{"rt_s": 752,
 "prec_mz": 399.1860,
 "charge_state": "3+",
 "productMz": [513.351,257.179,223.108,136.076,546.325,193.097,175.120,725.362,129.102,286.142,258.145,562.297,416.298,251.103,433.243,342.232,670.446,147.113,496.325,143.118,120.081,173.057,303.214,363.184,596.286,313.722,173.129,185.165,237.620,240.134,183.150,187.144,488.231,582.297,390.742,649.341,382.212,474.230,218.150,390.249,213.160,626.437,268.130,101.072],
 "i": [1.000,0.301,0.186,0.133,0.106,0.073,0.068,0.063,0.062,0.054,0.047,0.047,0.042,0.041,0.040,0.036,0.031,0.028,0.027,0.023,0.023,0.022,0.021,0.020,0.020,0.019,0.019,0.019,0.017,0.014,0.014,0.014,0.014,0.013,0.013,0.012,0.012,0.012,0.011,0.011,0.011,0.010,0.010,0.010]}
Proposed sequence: GYSYYGDSKR - confident
PTMs: none | Chemical formula: C53H74N14O18 | Precursor error: +4.7 ppm | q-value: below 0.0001 | Protein: Conserved protein, with weak BamHI domain (Celly_2096, F0REE2) | Protein positions: 1016-1025 | Protein's organism: Cellulophaga lytica | Measured neutral mass: 1194.536 Da | Residues the ladder does not order: G1-Y2, S3-Y4, G6-D7
Peak annotations:
136.076  imm(Y)
175.120  y1
193.097  a2
303.214  y2
363.184  y6(2+)
390.249  y3
488.231  y8(2+)
562.297  y5
725.362  y6
Probably mixed in: DGIPLKR (2+, m/z 399.75): b2 173.057, b3 286.142, y3 416.298, y4 513.351, y5 626.437

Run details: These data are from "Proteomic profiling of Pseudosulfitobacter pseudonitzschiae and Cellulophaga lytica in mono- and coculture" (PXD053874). Organisms in this study: Cellulophaga lytica and Pseudosulfitobacter pseudonitzschiae. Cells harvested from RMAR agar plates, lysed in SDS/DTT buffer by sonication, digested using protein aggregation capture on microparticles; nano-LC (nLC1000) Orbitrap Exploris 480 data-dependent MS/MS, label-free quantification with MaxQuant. Sample details: material: cells from agar colonies; medium: RMAR agar (1.2% agar). Cleaved with trypsin. Instrument used: Orbitrap Exploris 480. Fragmentation used: HCD.